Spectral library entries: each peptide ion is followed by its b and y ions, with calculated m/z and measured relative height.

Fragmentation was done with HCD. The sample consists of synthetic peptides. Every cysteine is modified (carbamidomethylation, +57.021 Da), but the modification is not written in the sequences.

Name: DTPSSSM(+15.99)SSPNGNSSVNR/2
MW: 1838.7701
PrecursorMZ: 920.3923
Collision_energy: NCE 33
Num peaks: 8
175.119 27 y1
733.359 22 y7
812.355 47 y16^2
862.879 27 y17^2
944.454 100 y9
1031.486 32 y10
1118.518 33 y11
1352.586 17 y13

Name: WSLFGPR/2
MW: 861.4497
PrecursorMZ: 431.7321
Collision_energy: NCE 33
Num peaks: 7
175.119 36 y1
272.172 12 y2
274.119 9 b2
329.193 38 y3
476.262 72 y4
589.346 62 y5
676.378 100 y6

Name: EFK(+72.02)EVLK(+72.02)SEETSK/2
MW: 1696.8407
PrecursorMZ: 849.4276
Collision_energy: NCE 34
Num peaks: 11
147.113 98 y1
234.145 14 y2
335.193 28 y3
477.234 43 b3
593.278 23 y5
606.277 16 b4
680.310 79 y6
880.426 74 y7
993.510 100 y8
1092.578 51 y9
1221.621 50 y10

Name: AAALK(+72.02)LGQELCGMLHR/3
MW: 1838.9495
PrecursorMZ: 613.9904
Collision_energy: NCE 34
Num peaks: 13
143.081 96 b2
175.119 93 y1
214.119 100 b3
312.178 35 y2
327.203 18 b4
425.262 40 y3
527.319 15 b5
556.302 19 y4
600.784 9 y10^2
613.324 96 y5
642.834 75 b12^2
954.525 9 b9
1200.561 16 y10

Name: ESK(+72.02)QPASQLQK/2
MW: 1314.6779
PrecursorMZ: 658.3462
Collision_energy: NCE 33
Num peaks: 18
147.113 5 y1
217.082 1 b2
275.171 4 y2
386.222 2 y7^2
388.255 6 y3
417.198 10 b3
516.314 3 y4
545.257 1 b4
550.309 1 y9^2
603.346 11 y5
642.309 1 b5
674.383 6 y6
713.346 1 b6
771.436 100 y7
800.378 1 b7
899.495 5 y8
928.437 1 b8
1099.611 2 y9

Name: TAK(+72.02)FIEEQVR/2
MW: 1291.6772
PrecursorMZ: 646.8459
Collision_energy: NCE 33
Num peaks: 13
173.092 7 b2
175.119 19 y1
274.187 3 y2
373.208 34 b3
402.246 7 y3
520.277 5 b4
531.289 17 y4
560.803 5 y8^2
660.331 41 y5
773.415 61 y6
920.484 100 y7
1120.600 26 y8
1191.637 2 y9

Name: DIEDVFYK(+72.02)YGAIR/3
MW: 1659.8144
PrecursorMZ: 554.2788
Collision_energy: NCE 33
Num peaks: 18
175.119 16 y1
229.118 22 b2
288.203 5 y2
290.166 1 y5^2
358.161 6 b3
359.240 7 y3
390.224 4 y6^2
416.262 58 y4
471.756 3 y7^2
473.188 21 b4
572.256 12 b5
579.325 100 y5
719.325 6 b6
779.441 36 y6
882.388 2 b7
942.504 28 y7
1089.573 15 y8
1188.641 3 y9

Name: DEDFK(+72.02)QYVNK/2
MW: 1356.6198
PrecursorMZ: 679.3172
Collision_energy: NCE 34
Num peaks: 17
147.113 40 y1
245.077 81 b2
261.156 100 y2
360.104 90 b3
360.224 46 y3
418.177 17 b6^2
426.235 6 y6^2
499.769 8 y7^2
507.172 9 b4
523.287 62 y4
651.346 50 y5
707.288 8 b5
835.347 4 b6
851.462 66 y6
998.410 8 b7
998.531 31 y7
1113.557 47 y8

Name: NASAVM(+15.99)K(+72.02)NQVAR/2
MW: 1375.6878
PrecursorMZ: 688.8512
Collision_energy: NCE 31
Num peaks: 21
175.119 70 y1
186.087 100 b2
246.156 27 y2
273.119 9 b3
344.156 25 b4
345.224 18 y3
443.225 4 b5
467.742 28 y7^2
473.283 31 y4
517.277 7 y8^2
552.795 27 y9^2
587.326 54 y5
590.260 22 b6
596.311 19 y10^2
787.442 53 y6
790.376 4 b7
934.477 78 y7
1032.478 3 b9
1033.546 52 y8
1104.583 17 y9
1191.615 38 y10

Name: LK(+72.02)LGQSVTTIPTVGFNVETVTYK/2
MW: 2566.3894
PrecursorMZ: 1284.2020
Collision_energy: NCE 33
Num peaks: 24
147.113 7 y1
310.176 5 y2
314.207 45 b2
411.224 10 y3
427.292 15 b3
484.313 4 b4
510.292 4 y4
611.340 12 y5
612.372 6 b5
699.404 2 b6
740.383 12 y6
798.472 6 b7
839.451 6 y7
899.520 3 b8
953.494 8 y8
1100.562 3 y9
1157.584 22 y10
1256.652 6 y11
1357.700 3 y12
1454.753 100 y13
1567.837 10 y14
1668.884 5 y15
1769.932 10 y16
1956.032 3 y18